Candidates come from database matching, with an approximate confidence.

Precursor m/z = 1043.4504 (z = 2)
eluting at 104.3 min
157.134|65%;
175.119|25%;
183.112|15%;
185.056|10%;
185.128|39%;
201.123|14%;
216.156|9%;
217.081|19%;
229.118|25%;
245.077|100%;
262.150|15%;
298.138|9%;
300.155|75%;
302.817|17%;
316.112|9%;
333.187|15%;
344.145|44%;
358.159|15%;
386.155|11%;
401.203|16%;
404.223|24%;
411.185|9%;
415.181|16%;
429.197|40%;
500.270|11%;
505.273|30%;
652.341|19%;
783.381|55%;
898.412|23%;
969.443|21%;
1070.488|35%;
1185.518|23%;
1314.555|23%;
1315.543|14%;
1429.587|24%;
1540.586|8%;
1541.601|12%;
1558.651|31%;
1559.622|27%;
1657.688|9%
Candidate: AIDEVEDEDTADMFTAASR
Certainty: secure, 99%
Lower-ranked matches: none
PTMs: none
Precursor mass error: +0.9 ppm
Backbone bonds with an ion: 16 of 18
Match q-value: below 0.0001
Neutral mass: 2084.886 Da
Peak annotations: 157.134: a2, 175.119: y1, 185.128: b2, 201.123: internal-ID-CO, 217.081: internal-DT, 229.118: internal-ID, 245.077: internal-DE, 262.150: y2, 300.155: b3, 333.187: y3, 344.145: internal-DEV, 358.159: internal-IDE, 401.203: a4, 404.223: y4, 411.185: b4-H2O, 429.197: b4, 505.273: y5, 652.341: y6, 783.381: y7, 898.412: y8, 969.443: y9, 1070.488: y10, 1185.518: y11, 1314.555: y12, 1429.587: y13, 1541.601: y14-NH3, 1657.688: y15

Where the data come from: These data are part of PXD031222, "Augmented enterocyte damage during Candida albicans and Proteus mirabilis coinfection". The study's record names Candida albicans and Proteus mirabilis HI4320. Sample details: strain: HI4320; medium: KBM cell culture medium; treatment: none (unconditioned medium); time: 5 h. The digest was prepared with trypsin. Instrument of acquisition: Q Exactive HF.